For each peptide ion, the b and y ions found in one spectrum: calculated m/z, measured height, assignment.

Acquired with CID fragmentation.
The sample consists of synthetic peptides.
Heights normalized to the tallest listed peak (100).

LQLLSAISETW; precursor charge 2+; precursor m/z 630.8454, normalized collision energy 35
205.097; 4 = y1,
242.150; 6 = b2,
306.145; 8 = y2,
355.234; 3 = b3,
435.187; 2 = y3,
468.318; 7 = b4,
522.219; 83 = y4,
555.350; 5 = b5,
635.304; 1 = y5,
706.341; 6 = y6,
739.471; 100 = b7,
793.373; 11 = y7,
826.503; 3 = b8,
906.457; 2 = y8,
955.546; 5 = b9,
1019.541; 1 = y9,
1056.594; 8 = b10,
1147.599; 1 = y10

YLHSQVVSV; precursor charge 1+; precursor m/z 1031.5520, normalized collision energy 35
304.187; 1 = y3,
403.255; 1 = y4,
414.214; 8 = b3,
501.246; 5 = b4,
531.314; 1 = y5,
618.346; 1 = y6,
629.304; 18 = b5,
728.373; 69 = b6,
755.405; 18 = y7,
827.441; 100 = b7,
868.489; 1 = y8,
914.473; 38 = b8

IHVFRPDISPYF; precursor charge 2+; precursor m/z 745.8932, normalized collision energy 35
251.150; 27 = b2,
329.150; 11 = y2,
350.219; 24 = b3,
375.724; 1 = b6++,
426.202; 42 = y3,
433.238; 2 = b7++,
489.780; 2 = b8++,
497.287; 4 = b4,
513.234; 28 = y4,
533.296; 7 = b9++,
571.287; 1 = y9++,
581.822; 20 = b10++,
620.822; 1 = y10++,
626.318; 4 = y5,
653.388; 31 = b5,
663.354; 100 = b11++,
689.351; 44 = y11++,
750.441; 1 = b6,
838.398; 25 = y7,
865.468; 18 = b7,
978.552; 59 = b8,
994.499; 13 = y8,
1065.584; 83 = b9,
1141.568; 46 = y9,
1162.637; 1 = b10,
1240.636; 75 = y10,
1325.700; 2 = b11,
1377.695; 1 = y11

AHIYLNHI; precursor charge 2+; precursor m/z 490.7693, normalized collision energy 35
209.103; 90 = b2,
243.129; 1 = b4++,
269.161; 9 = y2,
322.187; 63 = b3,
330.179; 1 = y5++,
383.204; 8 = y3,
425.222; 54 = b7++,
455.251; 23 = y7++,
485.251; 1 = b4,
496.288; 3 = y4,
598.335; 7 = b5,
659.351; 79 = y5,
712.378; 19 = b6,
772.435; 100 = y6,
849.437; 6 = b7,
909.494; 1 = y7

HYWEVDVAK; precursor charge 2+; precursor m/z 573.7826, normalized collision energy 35
218.150; 3 = y2,
266.160; 1 = y5++,
301.130; 43 = b2,
308.629; 1 = b4++,
317.218; 14 = y3,
330.682; 1 = y6++,
358.164; 1 = b5++,
415.677; 1 = b6++,
423.721; 1 = y7++,
432.245; 3 = y4,
465.211; 1 = b7++,
487.209; 5 = b3,
505.253; 2 = y8++,
531.314; 9 = y5,
616.251; 6 = b4,
660.356; 13 = y6,
715.320; 4 = b5,
830.347; 29 = b6,
846.436; 100 = y7,
929.415; 10 = b7,
1000.452; 12 = b8,
1009.499; 34 = y8

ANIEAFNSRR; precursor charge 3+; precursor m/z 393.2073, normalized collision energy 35
166.114; 1 = y2++,
175.119; 1 = y1,
186.087; 27 = b2,
209.630; 1 = y3++,
266.651; 2 = y4++,
299.171; 9 = b3,
340.185; 17 = y5++,
375.704; 100 = y6++,
418.252; 1 = y3,
428.214; 2 = b4,
440.225; 62 = y7++,
496.767; 91 = y8++,
499.251; 1 = b5,
553.789; 16 = y9++

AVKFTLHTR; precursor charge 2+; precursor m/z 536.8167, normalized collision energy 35
171.113; 3 = b2,
175.119; 11 = y1,
274.166; 3 = b5++,
276.167; 12 = y2,
299.208; 6 = b3,
314.182; 2 = y5++,
330.708; 1 = b6++,
387.716; 11 = y6++,
399.237; 3 = b7++,
413.226; 21 = y3,
446.276; 20 = b4,
451.764; 82 = y7++,
501.298; 15 = y8++,
526.310; 27 = y4,
547.324; 4 = b5,
627.357; 38 = y5,
660.408; 9 = b6,
774.426; 100 = y6,
797.467; 10 = b7,
898.515; 10 = b8,
902.521; 12 = y7,
1001.589; 1 = y8

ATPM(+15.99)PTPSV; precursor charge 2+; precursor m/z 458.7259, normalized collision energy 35
173.092; 7 = b2,
205.118; 9 = y2,
270.145; 3 = b3,
302.171; 43 = y3,
403.219; 25 = y4,
417.180; 55 = b4,
500.271; 100 = y5,
514.233; 4 = b5,
615.281; 32 = b6,
647.307; 1 = y6,
712.333; 2 = b7,
744.360; 9 = y7,
799.365; 16 = b8